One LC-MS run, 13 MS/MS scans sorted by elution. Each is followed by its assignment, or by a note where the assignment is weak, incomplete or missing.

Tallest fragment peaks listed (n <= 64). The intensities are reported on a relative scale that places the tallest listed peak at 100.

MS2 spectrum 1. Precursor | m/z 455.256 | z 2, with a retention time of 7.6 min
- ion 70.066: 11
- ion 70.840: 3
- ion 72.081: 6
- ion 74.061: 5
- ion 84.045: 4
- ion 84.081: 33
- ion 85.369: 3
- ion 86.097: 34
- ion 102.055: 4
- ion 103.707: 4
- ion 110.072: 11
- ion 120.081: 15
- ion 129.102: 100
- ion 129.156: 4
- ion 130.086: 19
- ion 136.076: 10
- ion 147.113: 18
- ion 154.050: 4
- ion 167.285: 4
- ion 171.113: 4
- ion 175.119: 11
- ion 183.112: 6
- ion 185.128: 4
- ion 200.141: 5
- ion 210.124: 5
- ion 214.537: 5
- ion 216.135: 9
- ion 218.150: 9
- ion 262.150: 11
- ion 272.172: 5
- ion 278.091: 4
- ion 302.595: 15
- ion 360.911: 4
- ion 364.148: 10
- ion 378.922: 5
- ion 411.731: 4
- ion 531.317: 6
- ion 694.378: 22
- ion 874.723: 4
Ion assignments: 147.113 is y1, 218.150 is y2, 531.317 is y5, 694.378 is y6, 216.135 is b2, 129.102 is y1-H2O, 130.086 is y1-NH3, 200.141 is y2-H2O, 364.148 is int(YEA), 84.045 is imm. E-H2O, 84.081 is imm. K-NH3, 86.097 is imm. L/I, 102.055 is imm. E, 136.076 is imm. Y
Likeliest peptide: SKYEALAK
ID confidence: moderate, 70%
Other contenders: other, very low, 30%

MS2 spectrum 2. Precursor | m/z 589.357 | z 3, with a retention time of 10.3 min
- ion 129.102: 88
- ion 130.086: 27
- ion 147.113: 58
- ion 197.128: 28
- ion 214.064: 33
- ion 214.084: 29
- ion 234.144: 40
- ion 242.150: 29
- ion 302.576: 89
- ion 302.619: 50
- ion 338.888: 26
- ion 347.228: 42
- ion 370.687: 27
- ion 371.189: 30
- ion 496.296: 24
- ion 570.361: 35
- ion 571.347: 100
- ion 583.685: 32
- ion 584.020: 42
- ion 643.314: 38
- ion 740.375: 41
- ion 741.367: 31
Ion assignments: no ion series assigned
Likeliest peptide: unassigned

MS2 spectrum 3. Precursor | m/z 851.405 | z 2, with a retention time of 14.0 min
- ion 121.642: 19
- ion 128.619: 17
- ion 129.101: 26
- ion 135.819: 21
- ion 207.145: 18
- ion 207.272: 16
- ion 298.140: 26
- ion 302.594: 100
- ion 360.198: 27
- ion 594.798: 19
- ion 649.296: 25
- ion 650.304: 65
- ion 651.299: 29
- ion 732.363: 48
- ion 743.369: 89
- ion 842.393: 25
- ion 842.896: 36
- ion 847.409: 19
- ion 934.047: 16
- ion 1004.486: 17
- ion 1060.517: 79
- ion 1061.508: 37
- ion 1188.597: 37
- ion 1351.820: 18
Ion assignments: no ion series assigned
Likeliest peptide: unassigned

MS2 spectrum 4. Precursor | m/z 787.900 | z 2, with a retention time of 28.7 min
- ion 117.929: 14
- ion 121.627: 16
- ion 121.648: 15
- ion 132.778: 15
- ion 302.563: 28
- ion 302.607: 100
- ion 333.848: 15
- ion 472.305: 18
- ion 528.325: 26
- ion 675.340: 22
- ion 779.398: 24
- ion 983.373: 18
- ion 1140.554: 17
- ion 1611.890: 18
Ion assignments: 675.340 is y6, 1140.554 is y10, 779.398 is p-NH3++
Likeliest peptide: YASINTHLGVEQSR
ID confidence: low, 60%
Other contenders: other, low, 40%

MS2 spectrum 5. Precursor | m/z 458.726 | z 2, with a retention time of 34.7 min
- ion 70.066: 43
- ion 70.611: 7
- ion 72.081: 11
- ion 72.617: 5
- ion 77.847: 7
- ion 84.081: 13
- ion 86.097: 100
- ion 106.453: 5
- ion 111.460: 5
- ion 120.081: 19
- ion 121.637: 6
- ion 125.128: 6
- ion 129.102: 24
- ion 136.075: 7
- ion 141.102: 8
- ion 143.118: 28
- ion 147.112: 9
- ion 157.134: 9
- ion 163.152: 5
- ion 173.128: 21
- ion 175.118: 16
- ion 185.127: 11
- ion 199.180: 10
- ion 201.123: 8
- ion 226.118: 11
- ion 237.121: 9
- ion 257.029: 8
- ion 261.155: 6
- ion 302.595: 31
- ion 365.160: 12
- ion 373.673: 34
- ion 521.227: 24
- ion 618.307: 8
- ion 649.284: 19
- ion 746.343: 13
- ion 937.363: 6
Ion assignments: 175.118 is y1, 521.227 is y3, 649.284 is y4, 746.343 is y5, 373.673 is y5++, 365.160 is y5-NH3++, 143.118 is a2, 226.118 is int(PQ), 70.066 is imm. P, 86.097 is imm. L/I
Likeliest peptide: GLPQWC(cam)R
ID confidence: moderate, 75%
Other contenders: other, very low, 25%

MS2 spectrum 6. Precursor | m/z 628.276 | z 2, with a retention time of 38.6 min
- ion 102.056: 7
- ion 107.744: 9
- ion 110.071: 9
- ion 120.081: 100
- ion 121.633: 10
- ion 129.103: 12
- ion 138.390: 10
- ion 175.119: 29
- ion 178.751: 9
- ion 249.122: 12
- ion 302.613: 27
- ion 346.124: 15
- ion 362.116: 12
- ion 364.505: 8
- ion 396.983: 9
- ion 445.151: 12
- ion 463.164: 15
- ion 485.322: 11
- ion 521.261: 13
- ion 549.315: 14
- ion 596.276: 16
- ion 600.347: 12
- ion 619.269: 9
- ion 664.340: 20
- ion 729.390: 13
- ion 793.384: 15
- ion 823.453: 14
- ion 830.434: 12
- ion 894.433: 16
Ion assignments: no ion series assigned
Likeliest peptide: no confident match

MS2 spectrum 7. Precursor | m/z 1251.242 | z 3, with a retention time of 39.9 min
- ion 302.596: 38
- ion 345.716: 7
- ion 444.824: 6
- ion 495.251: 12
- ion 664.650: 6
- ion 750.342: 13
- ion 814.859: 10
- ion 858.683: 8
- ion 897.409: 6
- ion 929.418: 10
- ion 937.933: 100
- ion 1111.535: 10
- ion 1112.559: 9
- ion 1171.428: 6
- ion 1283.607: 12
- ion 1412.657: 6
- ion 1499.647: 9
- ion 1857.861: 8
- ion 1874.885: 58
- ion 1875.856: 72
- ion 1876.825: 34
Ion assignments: no ion series assigned
Likeliest peptide: no confident match

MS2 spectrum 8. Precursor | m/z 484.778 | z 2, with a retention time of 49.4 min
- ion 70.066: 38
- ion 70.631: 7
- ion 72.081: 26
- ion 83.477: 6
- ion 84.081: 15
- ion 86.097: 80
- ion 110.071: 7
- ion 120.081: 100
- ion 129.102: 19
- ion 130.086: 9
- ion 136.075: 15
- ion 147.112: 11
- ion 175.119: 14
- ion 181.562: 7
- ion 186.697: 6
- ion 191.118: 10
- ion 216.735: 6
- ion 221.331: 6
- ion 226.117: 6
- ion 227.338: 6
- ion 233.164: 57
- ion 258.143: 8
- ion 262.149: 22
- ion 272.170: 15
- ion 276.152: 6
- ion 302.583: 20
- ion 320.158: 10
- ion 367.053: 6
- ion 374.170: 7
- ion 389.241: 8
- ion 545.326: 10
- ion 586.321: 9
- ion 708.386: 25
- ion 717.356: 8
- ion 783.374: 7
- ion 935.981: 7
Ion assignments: no ion series assigned
Likeliest peptide: unidentified

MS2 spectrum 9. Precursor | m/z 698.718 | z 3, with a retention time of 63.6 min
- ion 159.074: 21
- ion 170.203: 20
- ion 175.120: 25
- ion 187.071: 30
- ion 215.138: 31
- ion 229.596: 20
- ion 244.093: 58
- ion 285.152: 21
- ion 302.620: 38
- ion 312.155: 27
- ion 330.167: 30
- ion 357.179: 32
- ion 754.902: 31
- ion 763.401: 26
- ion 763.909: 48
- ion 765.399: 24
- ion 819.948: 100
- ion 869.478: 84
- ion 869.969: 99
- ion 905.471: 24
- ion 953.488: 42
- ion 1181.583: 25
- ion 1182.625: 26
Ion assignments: 175.120 is y1, 763.401 is y13++, 819.948 is y14++, 869.478 is y15++, 187.071 is b2, 244.093 is b3, 357.179 is b4, 754.902 is y13-NH3++, 159.074 is a2, 215.138 is int(TL)
Likeliest peptide: DAGLVLQNPTLEGVNELRR
ID confidence: high, 90%

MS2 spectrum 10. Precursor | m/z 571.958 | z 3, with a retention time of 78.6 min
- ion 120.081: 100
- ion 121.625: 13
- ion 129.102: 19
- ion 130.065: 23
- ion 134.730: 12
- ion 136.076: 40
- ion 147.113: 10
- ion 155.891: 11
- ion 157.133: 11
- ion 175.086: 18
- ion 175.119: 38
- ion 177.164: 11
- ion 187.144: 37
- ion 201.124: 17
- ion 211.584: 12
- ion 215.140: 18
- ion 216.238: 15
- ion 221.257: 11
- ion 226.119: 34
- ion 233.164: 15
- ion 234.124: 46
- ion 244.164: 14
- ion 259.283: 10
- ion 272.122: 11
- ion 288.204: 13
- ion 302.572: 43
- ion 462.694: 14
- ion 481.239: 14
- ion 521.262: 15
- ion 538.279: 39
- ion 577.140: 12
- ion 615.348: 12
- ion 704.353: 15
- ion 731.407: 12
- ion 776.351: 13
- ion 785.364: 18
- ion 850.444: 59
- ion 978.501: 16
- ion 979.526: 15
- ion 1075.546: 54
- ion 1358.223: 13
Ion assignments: 175.119 is y1, 288.204 is y2, 850.444 is y6, 978.501 is y7, 1075.546 is y8, 538.279 is y8++, 481.239 is y7-NH3++, 234.124 is a2, 187.144 is int(TL-CO), 215.140 is int(TL), 226.119 is int(PQ), 120.081 is imm. F, 136.076 is imm. Y
Likeliest peptide: NFTLYPQFMFHLR
ID confidence: moderate, 70%
Other contenders: other, very low, 30%

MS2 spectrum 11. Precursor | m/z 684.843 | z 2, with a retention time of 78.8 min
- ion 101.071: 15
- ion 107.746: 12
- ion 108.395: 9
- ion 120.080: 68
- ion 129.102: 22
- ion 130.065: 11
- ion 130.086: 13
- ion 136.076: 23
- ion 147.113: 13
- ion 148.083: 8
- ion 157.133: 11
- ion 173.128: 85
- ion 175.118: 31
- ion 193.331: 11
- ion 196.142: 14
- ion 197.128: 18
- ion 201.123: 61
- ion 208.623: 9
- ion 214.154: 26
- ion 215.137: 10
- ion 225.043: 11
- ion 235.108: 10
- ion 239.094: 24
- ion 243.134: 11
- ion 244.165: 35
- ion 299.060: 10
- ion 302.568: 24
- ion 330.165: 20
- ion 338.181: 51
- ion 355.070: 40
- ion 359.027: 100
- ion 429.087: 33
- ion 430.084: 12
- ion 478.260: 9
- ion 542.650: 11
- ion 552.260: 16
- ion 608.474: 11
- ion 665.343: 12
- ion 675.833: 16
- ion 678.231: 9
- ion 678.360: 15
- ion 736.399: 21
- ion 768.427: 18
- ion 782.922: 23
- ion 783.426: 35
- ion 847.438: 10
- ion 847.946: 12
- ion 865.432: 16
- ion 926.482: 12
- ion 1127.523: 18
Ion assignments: 175.118 is y1, 338.181 is y2, 736.399 is y6, 865.432 is y7, 1127.523 is y9, 847.438 is y7-H2O, 101.071 is a1, 214.154 is a2, 675.833 is p-H2O++, 120.080 is imm. F, 136.076 is imm. Y
Likeliest peptide: QLDFEALVDYR
ID confidence: moderate, 75%
Other contenders: other, very low, 25%

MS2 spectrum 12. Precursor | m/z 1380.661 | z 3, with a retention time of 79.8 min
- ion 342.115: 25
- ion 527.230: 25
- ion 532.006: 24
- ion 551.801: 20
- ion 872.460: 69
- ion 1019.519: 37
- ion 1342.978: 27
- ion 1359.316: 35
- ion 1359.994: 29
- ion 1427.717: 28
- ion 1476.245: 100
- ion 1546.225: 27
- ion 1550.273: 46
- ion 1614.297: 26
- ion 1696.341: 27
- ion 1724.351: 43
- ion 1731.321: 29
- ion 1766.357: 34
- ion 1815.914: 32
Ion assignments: no ion series assigned
Likeliest peptide: no reliable match

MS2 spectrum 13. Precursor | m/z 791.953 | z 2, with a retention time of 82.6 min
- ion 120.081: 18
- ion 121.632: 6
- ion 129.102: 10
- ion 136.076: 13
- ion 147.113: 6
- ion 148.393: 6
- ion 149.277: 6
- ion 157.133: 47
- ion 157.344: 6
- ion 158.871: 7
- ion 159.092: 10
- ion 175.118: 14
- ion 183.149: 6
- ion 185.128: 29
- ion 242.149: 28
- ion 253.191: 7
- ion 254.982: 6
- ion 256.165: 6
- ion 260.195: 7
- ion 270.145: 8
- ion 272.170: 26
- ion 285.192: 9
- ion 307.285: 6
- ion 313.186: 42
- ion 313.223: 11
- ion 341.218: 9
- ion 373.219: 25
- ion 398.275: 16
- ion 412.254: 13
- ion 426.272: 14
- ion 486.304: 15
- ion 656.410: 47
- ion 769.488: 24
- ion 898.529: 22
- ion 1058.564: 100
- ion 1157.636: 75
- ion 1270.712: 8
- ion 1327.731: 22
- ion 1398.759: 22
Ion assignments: 147.113 is y1, 260.195 is y2, 1058.564 is y9, 1157.636 is y10, 1270.712 is y11, 242.149 is b2, 313.186 is b3, 426.272 is b4, 412.254 is b8++, 129.102 is y1-H2O, 313.223 is y3-H2O, 285.192 is a3, 398.275 is a4, 157.133 is int(AI-CO), 185.128 is int(AI), 159.092 is imm. W
Likeliest peptide: LQAIVARADWQAIK
ID confidence: moderate, 75%
Other contenders: other, very low, 25%

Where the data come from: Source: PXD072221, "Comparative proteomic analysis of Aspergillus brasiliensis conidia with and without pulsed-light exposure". Biological source: Aspergillus brasiliensis CBS 101740. Experimental condition: strain: CBS 101740; material: conidia; treatment: untreated control; dose: 0 J/cm2. Enzymatic digestion was performed using trypsin. Instrument = Q Exactive HF.